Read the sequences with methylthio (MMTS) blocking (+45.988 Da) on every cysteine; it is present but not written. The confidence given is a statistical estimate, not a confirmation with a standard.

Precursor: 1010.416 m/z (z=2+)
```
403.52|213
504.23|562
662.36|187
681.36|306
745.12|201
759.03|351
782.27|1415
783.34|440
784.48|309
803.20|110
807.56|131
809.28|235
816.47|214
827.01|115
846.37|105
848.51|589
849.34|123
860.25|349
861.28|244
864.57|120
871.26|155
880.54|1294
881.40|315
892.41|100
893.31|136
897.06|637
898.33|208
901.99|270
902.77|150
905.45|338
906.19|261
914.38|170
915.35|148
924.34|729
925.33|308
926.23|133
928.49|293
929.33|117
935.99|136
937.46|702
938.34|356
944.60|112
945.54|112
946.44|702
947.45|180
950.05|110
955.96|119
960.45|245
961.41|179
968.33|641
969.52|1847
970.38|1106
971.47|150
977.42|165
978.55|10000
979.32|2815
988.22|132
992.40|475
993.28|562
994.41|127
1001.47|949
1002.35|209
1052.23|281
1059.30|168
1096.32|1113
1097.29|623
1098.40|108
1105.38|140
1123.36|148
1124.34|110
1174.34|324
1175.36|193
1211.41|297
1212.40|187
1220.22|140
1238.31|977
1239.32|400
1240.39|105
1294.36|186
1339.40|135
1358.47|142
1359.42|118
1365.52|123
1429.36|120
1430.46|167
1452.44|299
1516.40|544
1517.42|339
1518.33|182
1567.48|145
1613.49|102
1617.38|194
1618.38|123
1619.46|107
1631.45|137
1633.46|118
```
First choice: MEKDSAM(+15.99)DKADTCEGQAK
Certainty: strong, 90%
Modified residues: oxidation on M7
Formula: C77H130N22O33S4
Explained intensity: 30%
Bond coverage: 9 of 17
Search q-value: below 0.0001
Observed mass: 2018.817 Da
Residues the ladder does not order: M1-E2, S5-M7, C13-K18
Assigned peaks: [(681.36, "y6"), (782.27, "y7"), (897.06, "y8"), (968.33, "y9"), (1096.32, "y10"), (1211.41, "y11"), (1516.40, "y14"), (816.47, "y15 2+"), (880.54, "y16 2+"), (504.23, "b4"), (809.28, "b7"), (924.34, "b8"), (1052.23, "b9"), (1238.31, "b11"), (906.19, "b8-H2O"), (1001.47, "precursor-H2O 2+"), (783.34, "y7 M+1"), (925.33, "b8 M+1"), (1097.29, "y10 M+1"), (1212.40, "y11 M+1"), (1239.32, "b11 M+1"), (1517.42, "y14 M+1")]

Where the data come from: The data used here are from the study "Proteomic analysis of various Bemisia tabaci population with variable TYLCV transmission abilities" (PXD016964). Derived from Bemisia tabaci. Recorded for this sample: material: whole adult insects; medium: cotton seedlings. Cleavage enzyme: trypsin. The peptides were measured on LTQ Orbitrap Velos. Fragment tolerance: 0.5 m/z.